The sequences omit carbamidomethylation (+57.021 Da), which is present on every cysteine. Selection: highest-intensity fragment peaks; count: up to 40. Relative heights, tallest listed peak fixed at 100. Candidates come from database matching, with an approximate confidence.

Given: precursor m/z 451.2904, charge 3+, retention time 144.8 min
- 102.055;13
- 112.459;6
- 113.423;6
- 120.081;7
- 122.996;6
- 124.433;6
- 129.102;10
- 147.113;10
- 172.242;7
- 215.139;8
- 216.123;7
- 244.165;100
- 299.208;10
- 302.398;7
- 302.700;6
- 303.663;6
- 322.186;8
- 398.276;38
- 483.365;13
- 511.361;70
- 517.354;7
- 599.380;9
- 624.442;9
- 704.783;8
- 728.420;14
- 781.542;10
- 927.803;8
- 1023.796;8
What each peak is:
y1 147.113
y2 244.165
y5 599.380
y6 728.420
b3 299.208
b4 398.276
b5 511.361
b6 624.442
y1-H2O 129.102
a5 483.365
immonium E 102.055
First choice: KGIVLLEELLPK - very strong, 99%
Modified residues: none
Chemical formula: C64H114N14O17
Theoretical neutral mass: 1350.8486 Da
Intensity explained: 71%
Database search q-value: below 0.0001
Protein match: Mitochondrial fission 1 protein (FIS1, Q9Y3D6)
Protein positions: 53-64
Measured neutral mass: 1350.849 Da

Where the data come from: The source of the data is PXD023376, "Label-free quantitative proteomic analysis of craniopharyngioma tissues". The sample was taken from Homo sapiens. Frozen tumor tissue digested with trypsin; label-free nanoLC-MS/MS on Ultimate 3000 RSLC with EASY-Spray C18 50 cm column coupled to Q Exactive Plus, data-dependent top-15 HCD acquisition. Experimental condition: material: tumor tissue; clinical group: adamantinomatous craniopharyngioma. The proteins had been digested by trypsin. Instrument: Q Exactive Plus (fragmentation by HCD).